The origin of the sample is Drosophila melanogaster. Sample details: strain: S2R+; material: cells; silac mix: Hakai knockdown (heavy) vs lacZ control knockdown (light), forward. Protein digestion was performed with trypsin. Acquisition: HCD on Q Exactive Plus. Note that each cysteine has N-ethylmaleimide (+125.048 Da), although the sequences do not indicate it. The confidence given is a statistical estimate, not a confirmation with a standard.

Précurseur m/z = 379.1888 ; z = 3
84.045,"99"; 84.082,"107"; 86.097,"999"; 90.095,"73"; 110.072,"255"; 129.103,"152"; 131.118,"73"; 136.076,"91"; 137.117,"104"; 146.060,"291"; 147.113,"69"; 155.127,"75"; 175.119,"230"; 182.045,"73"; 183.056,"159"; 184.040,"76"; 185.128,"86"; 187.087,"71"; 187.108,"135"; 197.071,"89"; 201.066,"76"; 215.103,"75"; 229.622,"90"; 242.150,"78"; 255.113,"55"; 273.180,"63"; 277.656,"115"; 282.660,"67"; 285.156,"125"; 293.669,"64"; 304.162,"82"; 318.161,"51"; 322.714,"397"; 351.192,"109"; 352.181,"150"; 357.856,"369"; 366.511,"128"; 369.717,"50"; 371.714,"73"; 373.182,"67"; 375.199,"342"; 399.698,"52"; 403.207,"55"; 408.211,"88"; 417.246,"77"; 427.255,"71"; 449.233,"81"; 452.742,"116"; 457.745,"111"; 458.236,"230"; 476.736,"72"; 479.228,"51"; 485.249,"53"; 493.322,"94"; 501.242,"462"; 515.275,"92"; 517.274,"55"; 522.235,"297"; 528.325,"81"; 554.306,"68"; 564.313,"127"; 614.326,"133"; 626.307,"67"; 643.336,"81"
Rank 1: TRDQIM[Oxidation]AER - 99%
Modifications: oxidation on M6 | Chemical formula: C44H78N16O17S | Explained intensity: 39% | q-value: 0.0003
Fragment matches:
84.045,"99" imm(E-H2O); 84.082,"107" unassigned; 86.097,"999" imm(L/I); 90.095,"73" unassigned; 110.072,"255" unassigned; 129.103,"152" unassigned; 131.118,"73" unassigned; 136.076,"91" unassigned; 137.117,"104" unassigned; 146.060,"291" unassigned; 147.113,"69" unassigned; 155.127,"75" unassigned; 175.119,"230" y1; 182.045,"73" unassigned; 183.056,"159" unassigned; 184.040,"76" unassigned; 185.128,"86" unassigned; 187.087,"71" unassigned; 187.108,"135" unassigned; 197.071,"89" unassigned; 201.066,"76" unassigned; 215.103,"75" unassigned; 229.622,"90" unassigned; 242.150,"78" unassigned; 255.113,"55" unassigned; 273.180,"63" unassigned; 277.656,"115" unassigned; 282.660,"67" unassigned; 285.156,"125" unassigned; 293.669,"64" unassigned; 304.162,"82" y2; 318.161,"51" y5^2; 322.714,"397" unassigned; 351.192,"109" unassigned; 352.181,"150" unassigned; 357.856,"369" p-CH4SO^3; 366.511,"128" unassigned; 369.717,"50" unassigned; 371.714,"73" unassigned; 373.182,"67" b3; 375.199,"342" y3; 399.698,"52" unassigned; 403.207,"55" unassigned; 408.211,"88" unassigned; 417.246,"77" unassigned; 427.255,"71" unassigned; 449.233,"81" unassigned; 452.742,"116" unassigned; 457.745,"111" unassigned; 458.236,"230" y4-CH4SO; 476.736,"72" unassigned; 479.228,"51" unassigned; 485.249,"53" unassigned; 493.322,"94" unassigned; 501.242,"462" b4; 515.275,"92" unassigned; 517.274,"55" unassigned; 522.235,"297" y4; 528.325,"81" unassigned; 554.306,"68" unassigned; 564.313,"127" unassigned; 614.326,"133" b5; 626.307,"67" unassigned; 643.336,"81" unassigned